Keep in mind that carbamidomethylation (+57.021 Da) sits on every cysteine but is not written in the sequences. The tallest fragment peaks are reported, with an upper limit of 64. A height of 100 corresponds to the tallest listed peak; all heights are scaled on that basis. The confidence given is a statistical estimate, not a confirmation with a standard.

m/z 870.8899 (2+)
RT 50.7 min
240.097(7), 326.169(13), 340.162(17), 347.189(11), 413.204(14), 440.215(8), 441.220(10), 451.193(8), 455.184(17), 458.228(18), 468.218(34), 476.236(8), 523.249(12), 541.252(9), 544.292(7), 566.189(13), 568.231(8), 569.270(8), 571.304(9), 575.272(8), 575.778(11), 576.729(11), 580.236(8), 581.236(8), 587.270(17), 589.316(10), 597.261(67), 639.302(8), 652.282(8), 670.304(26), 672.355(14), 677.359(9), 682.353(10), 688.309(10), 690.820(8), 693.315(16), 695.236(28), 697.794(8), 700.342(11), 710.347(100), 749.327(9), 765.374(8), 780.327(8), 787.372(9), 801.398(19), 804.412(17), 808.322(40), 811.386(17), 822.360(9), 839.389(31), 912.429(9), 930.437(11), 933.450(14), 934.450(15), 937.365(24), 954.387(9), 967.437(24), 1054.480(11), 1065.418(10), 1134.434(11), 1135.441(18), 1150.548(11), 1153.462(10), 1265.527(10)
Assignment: AAS[+79.9663]QQEIEQSIETLN, secure
PTMs: phosphorylation on S3
Theoretical neutral mass: 1739.7615 Da
Precursor error: +2.2 ppm
Share of listed intensity explained: 57%
Bonds covered: 8 of 14
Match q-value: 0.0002
Protein: Tensin-1 (TNS1, Q9HBL0)
Termini: one end was not made by the enzyme
Assignments:
240.097(7) [?], 326.169(13) [?], 340.162(17) [b4-H3PO4], 347.189(11) [y3], 413.204(14) [?], 440.215(8) [?], 441.220(10) [?], 451.193(8) [?], 455.184(17) [?], 458.228(18) [y4-H2O], 468.218(34) [b5-H3PO4], 476.236(8) [y4], 523.249(12) [?], 541.252(9) [?], 544.292(7) [?], 566.189(13) [b5], 568.231(8) [?], 569.270(8) [?], 571.304(9) [y5-H2O], 575.272(8) [?], 575.778(11) [?], 576.729(11) [?], 580.236(8) [?], 581.236(8) [?], 587.270(17) [?], 589.316(10) [y5], 597.261(67) [b6-H3PO4], 639.302(8) [?], 652.282(8) [?], 670.304(26) [?], 672.355(14) [?], 677.359(9) [?], 682.353(10) [?], 688.309(10) [?], 690.820(8) [?], 693.315(16) [?], 695.236(28) [b6], 697.794(8) [?], 700.342(11) [?], 710.347(100) [b7-H3PO4], 749.327(9) [?], 765.374(8) [?], 780.327(8) [a7], 787.372(9) [y7-NH3], 801.398(19) [?], 804.412(17) [y7], 808.322(40) [b7], 811.386(17) [?], 822.360(9) [?], 839.389(31) [b8-H3PO4], 912.429(9) [?], 930.437(11) [?], 933.450(14) [y8], 934.450(15) [y8 M+1], 937.365(24) [b8], 954.387(9) [?], 967.437(24) [b9-H3PO4], 1054.480(11) [b10-H3PO4], 1065.418(10) [b9], 1134.434(11) [b10-H2O], 1135.441(18) [b10-NH3], 1150.548(11) [?], 1153.462(10) [?], 1265.527(10) [b11]

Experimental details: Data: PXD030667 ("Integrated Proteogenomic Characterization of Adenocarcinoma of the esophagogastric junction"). The sample was obtained from Homo sapiens. The digesting enzyme was trypsin. Data were collected on autoflex.